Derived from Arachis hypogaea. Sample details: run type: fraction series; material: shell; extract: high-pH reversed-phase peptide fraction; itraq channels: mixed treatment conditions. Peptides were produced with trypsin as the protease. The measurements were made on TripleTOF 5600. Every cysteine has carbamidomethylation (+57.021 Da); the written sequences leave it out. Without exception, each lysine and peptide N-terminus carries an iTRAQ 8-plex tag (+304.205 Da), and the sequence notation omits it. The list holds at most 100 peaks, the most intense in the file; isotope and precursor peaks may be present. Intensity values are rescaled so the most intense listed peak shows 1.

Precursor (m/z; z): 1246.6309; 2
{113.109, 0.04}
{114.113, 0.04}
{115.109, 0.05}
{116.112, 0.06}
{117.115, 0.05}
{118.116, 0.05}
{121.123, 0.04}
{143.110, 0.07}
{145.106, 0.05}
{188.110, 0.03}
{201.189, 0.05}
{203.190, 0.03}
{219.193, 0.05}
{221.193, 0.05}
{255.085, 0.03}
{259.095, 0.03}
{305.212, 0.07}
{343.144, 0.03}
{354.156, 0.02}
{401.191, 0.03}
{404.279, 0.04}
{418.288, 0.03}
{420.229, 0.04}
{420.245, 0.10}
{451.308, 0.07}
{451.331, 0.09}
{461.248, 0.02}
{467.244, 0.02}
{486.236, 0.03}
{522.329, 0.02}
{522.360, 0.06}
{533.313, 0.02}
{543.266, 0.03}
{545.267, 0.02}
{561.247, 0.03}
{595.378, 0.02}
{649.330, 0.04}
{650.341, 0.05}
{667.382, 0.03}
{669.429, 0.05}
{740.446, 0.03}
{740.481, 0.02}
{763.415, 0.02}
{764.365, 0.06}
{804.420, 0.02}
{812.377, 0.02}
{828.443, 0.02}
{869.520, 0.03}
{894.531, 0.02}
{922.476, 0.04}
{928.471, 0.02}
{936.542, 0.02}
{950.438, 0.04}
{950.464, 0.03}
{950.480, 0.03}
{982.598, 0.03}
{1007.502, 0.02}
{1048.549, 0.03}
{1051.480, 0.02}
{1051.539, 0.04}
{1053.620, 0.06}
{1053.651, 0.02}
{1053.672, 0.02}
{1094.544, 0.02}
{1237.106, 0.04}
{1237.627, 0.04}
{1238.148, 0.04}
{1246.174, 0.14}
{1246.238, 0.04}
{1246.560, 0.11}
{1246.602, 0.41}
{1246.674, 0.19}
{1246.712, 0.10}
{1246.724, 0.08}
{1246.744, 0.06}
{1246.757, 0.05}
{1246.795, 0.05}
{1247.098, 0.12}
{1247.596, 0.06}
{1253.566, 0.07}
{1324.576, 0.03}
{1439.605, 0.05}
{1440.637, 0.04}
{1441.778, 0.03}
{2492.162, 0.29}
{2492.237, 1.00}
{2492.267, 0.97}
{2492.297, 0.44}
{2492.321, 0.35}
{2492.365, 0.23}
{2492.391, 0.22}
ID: DTENWTSDADALEAFAK
P(correct): 0.90
Theoretical neutral mass: 2491.2328 Da
Error: +5.8 ppm
Bond coverage: 12 of 16
Precursor neutral mass: 2491.247 Da
Residues whose order the peaks leave open: T2-E3, S7-D8, E13-A14, A16-K17
Annotation: 522.36 is y2; 669.43 is y3; 869.52 is y5; 982.60 is y6; 1053.62 is y7; 1441.78 is y11; 420.25 is b1; 650.34 is b3; 764.37 is b4; 950.46 is b5; 1051.48 is b6; 1253.57 is b8; 1324.58 is b9; 1439.61 is b10; 1237.63 is p-H2O 2+; 2492.27 is p; 305.21 is cleaved tag; 113.11 is reporter; 114.11 is reporter; 115.11 is reporter; 116.11 is reporter; 117.12 is reporter; 118.12 is reporter